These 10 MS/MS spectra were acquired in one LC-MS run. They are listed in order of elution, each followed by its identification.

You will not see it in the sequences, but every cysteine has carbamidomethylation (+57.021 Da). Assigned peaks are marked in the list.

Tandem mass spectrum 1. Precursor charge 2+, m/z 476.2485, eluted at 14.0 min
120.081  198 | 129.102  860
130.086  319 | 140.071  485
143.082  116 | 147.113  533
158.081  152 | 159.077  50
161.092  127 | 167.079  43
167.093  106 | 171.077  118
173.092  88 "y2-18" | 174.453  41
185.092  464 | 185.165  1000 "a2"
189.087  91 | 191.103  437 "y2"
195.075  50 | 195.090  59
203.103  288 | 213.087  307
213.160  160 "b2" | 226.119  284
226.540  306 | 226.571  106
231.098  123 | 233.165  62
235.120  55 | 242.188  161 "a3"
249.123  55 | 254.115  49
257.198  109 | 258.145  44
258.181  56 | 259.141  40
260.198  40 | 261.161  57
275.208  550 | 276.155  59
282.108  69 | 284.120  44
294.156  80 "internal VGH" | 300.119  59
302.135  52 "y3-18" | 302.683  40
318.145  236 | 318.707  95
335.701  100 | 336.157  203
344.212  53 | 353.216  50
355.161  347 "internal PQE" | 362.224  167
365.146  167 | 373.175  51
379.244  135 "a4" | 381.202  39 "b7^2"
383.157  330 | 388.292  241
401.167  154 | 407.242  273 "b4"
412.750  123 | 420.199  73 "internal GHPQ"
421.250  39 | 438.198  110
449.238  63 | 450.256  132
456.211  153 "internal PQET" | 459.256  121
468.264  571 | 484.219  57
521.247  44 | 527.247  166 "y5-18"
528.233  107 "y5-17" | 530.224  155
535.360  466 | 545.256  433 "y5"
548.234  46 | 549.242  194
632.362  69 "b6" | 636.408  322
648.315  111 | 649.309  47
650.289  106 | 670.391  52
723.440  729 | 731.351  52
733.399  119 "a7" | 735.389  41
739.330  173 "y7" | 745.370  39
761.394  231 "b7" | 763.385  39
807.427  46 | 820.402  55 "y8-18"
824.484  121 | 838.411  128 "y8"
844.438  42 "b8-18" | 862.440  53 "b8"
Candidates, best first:
1. LVGHPQETA (99%)
Mods: none

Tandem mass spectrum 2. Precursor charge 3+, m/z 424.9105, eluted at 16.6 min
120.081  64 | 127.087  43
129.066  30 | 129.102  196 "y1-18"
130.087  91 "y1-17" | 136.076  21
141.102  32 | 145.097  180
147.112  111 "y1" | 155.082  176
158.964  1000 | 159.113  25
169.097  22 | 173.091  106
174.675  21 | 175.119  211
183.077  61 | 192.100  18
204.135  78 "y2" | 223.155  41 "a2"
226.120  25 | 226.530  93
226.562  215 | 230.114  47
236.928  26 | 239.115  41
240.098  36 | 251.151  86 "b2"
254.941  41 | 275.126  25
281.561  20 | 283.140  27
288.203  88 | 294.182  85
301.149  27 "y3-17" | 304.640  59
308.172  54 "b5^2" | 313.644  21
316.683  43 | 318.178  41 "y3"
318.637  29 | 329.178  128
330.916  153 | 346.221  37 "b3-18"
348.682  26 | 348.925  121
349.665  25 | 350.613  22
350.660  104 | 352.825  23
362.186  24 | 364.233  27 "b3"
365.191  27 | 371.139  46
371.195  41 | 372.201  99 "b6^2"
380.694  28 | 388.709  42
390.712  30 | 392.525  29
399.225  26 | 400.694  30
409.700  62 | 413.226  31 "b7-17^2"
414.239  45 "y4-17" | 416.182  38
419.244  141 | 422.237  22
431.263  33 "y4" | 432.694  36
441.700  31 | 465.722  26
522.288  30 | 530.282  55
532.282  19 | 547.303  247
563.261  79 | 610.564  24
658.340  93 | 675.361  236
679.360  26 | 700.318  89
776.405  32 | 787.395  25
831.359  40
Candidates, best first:
1. HILHNQVLNGK (90%)
Mods: none

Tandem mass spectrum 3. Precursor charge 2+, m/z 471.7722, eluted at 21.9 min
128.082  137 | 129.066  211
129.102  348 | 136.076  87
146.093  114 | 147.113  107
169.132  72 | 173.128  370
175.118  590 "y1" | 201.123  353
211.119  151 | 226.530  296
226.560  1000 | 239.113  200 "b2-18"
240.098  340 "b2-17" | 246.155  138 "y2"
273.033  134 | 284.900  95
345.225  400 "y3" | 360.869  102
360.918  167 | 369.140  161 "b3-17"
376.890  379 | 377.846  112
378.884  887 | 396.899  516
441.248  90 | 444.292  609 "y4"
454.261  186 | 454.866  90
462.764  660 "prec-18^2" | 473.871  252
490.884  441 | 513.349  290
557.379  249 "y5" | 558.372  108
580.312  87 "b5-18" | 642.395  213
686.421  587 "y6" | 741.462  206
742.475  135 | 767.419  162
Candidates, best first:
1. QQEIVVAR (99%)
Mods: none

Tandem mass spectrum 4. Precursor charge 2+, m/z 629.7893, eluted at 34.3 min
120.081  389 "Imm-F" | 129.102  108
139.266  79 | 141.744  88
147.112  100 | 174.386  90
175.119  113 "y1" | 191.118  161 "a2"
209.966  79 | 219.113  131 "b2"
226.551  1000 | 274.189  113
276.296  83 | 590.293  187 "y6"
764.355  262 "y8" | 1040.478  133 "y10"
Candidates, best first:
1. AFFESSPGSSSR (90%)
Mods: none

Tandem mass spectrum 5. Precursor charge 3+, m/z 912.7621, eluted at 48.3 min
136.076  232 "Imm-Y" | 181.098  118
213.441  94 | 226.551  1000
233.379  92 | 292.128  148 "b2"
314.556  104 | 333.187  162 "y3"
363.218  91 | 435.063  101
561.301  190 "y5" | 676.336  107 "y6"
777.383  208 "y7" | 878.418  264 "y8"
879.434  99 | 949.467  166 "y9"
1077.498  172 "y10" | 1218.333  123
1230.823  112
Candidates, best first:
1. YQTITDHINAGDQTTQATTDLDASR (90%)
Mods: none

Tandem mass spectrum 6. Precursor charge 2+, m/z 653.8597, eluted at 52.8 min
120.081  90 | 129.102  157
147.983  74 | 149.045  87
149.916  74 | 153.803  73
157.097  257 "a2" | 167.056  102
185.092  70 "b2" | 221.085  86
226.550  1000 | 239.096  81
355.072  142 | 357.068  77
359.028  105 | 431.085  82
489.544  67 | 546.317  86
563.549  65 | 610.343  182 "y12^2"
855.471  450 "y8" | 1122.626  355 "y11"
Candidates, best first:
1. SPPGLPEGVNIAR (90%)
Mods: none

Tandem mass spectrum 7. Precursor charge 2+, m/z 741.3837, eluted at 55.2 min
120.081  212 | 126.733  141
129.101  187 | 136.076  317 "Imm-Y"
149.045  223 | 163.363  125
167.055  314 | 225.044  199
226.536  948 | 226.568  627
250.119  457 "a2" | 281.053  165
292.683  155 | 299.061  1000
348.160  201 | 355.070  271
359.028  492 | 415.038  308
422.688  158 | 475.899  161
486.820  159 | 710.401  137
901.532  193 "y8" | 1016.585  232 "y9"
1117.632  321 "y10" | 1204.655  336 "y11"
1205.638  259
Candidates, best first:
1. NYSTDNVTVLVTR (90%)
Mods: none

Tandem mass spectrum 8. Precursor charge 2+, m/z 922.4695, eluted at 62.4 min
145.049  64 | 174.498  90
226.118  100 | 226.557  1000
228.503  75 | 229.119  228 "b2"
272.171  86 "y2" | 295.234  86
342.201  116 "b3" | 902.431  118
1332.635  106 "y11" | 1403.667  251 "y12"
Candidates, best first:
1. DILVANENNQVQSFPR (90%)
Mods: none

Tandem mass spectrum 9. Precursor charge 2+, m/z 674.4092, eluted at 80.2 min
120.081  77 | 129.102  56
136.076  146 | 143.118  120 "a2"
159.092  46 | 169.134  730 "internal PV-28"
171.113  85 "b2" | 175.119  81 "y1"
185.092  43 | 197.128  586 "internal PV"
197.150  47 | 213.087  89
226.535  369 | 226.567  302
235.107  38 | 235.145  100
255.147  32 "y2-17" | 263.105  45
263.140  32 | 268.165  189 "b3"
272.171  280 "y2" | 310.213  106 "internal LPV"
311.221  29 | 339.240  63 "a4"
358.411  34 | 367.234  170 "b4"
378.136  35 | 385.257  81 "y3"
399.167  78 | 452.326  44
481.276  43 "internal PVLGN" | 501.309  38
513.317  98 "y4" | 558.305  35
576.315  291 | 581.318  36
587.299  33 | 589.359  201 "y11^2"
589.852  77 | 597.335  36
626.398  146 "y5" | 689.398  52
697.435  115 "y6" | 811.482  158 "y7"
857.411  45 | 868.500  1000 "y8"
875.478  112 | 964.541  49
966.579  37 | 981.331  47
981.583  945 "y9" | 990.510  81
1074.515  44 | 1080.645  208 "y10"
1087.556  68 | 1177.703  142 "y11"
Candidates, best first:
1. GLPVLGNALQIPR (99%)
Mods: none
Probable co-eluting peptide: YVPDWLPGAGFK (2+, m/z 675.35): b2 263.140, y6 576.315, y7 689.398, y8 875.478, y9 990.510, y10 1087.556

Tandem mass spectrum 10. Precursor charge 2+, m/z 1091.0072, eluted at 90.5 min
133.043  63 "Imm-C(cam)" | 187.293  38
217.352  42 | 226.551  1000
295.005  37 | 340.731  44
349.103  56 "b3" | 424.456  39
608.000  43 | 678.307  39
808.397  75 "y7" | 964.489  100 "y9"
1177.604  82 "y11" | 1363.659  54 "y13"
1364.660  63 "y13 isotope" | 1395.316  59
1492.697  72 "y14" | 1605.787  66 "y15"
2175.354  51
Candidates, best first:
1. GMCLNLEADNVGVSIFGNDR (90%)
Mods: only the fixed ones

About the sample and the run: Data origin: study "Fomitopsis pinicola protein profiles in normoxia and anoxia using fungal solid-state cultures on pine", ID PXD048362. The biological source of the sample is Fomitopsis pinicola. The proteins underwent trypsin digestion. Measurements were performed with Orbitrap Exploris 480 as the instrument.